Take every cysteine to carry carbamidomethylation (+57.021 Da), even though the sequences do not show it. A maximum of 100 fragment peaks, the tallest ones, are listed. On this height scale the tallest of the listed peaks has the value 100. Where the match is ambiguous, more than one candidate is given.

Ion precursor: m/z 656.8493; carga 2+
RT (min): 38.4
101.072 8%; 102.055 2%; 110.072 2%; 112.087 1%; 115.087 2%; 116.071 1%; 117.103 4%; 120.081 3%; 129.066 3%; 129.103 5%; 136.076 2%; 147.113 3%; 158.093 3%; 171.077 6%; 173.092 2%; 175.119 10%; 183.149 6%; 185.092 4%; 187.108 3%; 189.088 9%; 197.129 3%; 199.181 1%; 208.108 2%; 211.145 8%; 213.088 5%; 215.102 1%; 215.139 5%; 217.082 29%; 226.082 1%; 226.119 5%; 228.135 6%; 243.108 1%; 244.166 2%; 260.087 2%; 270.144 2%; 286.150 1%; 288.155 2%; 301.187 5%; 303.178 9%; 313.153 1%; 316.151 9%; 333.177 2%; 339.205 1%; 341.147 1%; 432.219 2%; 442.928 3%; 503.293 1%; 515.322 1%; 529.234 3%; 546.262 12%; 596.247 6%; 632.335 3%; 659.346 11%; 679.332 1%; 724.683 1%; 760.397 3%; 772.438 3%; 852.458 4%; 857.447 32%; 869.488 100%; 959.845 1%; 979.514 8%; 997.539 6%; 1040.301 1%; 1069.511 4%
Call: TDVQPLINEGAR [almost certain, 99%]
PTMs: none; Formula: C55H93N17O20; Calculated mass: 1311.6783 Da; Intensity explained: 66%; Observed mass: 1311.684 Da; Residues whose order the peaks leave open: T1-D2, G10-A11
Explained peaks: 869.488 (y8), 217.082 (b2), 546.262 (y5), 659.346 (y6), 175.119 (y1), 316.151 (b3), 189.088 (a2), 303.178 (y3), 211.145 (int(PL)), 101.072 (Imm-Q), 228.135 (int(VQ)), 183.149 (int(PL-CO)), 997.539 (y9), 226.119 (int(QP)), 852.458 (y8-NH3), 772.438 (y7), 529.234 (y5-NH3), 158.093 (y1-NH3), 187.108 (int(DV-CO)), 129.066 (int(GA)), 102.055 (Imm-E), 432.219 (y4), 288.155 (a3), 286.150 (y3-NH3), 112.087 (Imm-R-NH3), 215.102 (int(DV)), 339.205 (int(QPL))

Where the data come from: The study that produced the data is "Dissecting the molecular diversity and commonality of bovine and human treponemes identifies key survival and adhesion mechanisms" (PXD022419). Experimental condition: material: cell pellet. The enzyme used for digestion was trypsin. Data were collected on Q Exactive.